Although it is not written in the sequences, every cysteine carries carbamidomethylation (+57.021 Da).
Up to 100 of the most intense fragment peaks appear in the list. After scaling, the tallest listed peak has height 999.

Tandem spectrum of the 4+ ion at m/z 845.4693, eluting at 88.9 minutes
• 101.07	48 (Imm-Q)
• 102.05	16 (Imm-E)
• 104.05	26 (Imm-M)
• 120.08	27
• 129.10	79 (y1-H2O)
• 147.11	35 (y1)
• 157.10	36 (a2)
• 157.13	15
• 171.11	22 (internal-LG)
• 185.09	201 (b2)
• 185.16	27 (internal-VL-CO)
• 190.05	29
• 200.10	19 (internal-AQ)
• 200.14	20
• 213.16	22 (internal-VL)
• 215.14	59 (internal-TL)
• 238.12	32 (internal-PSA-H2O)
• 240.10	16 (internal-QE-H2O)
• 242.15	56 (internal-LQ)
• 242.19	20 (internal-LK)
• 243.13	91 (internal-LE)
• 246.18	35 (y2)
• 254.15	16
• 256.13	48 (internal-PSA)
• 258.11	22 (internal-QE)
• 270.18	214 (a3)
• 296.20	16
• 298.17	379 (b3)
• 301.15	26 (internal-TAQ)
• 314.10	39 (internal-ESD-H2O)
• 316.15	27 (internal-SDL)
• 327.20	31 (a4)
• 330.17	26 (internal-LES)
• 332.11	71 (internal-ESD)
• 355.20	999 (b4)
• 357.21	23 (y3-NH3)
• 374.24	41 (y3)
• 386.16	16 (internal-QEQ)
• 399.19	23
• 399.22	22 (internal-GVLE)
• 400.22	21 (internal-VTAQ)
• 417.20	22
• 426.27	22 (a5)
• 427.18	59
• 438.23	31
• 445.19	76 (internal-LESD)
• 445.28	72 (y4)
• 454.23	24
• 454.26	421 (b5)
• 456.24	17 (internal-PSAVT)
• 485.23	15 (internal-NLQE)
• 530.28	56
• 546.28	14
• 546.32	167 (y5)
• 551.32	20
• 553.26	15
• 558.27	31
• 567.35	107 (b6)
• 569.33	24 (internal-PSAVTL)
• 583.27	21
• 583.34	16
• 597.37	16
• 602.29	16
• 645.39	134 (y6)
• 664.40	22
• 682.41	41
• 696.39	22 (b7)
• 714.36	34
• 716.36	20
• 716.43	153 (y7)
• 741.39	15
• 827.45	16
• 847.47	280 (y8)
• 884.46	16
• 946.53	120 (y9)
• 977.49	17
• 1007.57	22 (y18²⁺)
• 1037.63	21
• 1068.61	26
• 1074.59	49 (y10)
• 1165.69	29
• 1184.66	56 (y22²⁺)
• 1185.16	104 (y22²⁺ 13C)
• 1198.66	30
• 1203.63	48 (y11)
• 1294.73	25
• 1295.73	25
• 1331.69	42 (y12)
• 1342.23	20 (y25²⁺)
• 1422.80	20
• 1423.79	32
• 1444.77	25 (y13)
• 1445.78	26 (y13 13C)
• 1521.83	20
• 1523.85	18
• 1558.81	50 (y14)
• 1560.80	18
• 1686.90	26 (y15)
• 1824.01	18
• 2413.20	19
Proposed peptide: [Acetyl]-AALGVLESDLPSAVTLLKNLQEQVMAVTAQVK
Chance of being right: 99%
PTMs: acetylation on the N-terminus
Calculated mass: 3377.8480 Da
Matched intensity: 84%
Taxon: Homo sapiens

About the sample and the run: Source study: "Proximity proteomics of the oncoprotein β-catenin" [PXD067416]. In terms of species, the sample is from Homo sapiens. Recorded for this sample: strain: HEK293T; material: cells, streptavidin pull-down of biotinylated proteins; treatment: biotin; dose: 500 µM biotin; time: 3 h biotin labelling; medium: DMEM with 10% fetal bovine serum. The peptides result from digestion with trypsin. MS/MS on LTQ Orbitrap Velos, fragmentation by HCD.